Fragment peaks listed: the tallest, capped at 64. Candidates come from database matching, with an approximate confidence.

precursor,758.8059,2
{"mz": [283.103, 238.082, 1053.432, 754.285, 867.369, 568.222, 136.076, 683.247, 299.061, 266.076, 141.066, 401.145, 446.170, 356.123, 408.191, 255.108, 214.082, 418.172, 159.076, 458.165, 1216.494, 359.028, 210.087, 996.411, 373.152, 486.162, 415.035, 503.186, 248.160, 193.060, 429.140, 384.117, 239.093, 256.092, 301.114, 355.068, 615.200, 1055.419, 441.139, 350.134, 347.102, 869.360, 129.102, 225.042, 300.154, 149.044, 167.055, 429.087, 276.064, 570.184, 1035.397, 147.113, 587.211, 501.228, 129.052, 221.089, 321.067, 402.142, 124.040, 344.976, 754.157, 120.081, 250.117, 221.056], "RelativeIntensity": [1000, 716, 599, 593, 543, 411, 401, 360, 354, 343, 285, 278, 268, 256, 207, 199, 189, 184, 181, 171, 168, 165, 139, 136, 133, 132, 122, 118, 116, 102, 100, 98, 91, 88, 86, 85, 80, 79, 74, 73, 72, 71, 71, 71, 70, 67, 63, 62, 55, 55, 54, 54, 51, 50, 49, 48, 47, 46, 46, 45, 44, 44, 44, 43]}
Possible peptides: {"E(+57.02)NYGELADC(+57.02)C(+57.02)TK": "very low", "(+57.02)-ENYGELADC(+57.02)C(+57.02)TK": "very low"}
Identified fragments under the best match:
129.102 → y1-H2O
136.076 → imm(Y)
147.113 → y1
159.076 → a1
248.160 → y2
276.064 → internal-DC(+57.02)
283.103 → b2-H2O
300.154 → internal-GEL
301.114 → b2
321.067 → internal-C(+57.02)C(+57.02)
347.102 → internal-ADC(+57.02)
350.134 → internal-YGE
408.191 → y3
446.170 → b3-H2O
503.186 → b4-H2O
568.222 → y4
683.247 → y5
754.285 → y6
867.369 → y7
996.411 → y8
1053.432 → y9
1216.494 → y10

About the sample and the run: Conditions of this sample: genotype: wild type; material: lung. Proteins were subjected to digestion with trypsin. Fragment ions were generated by HCD.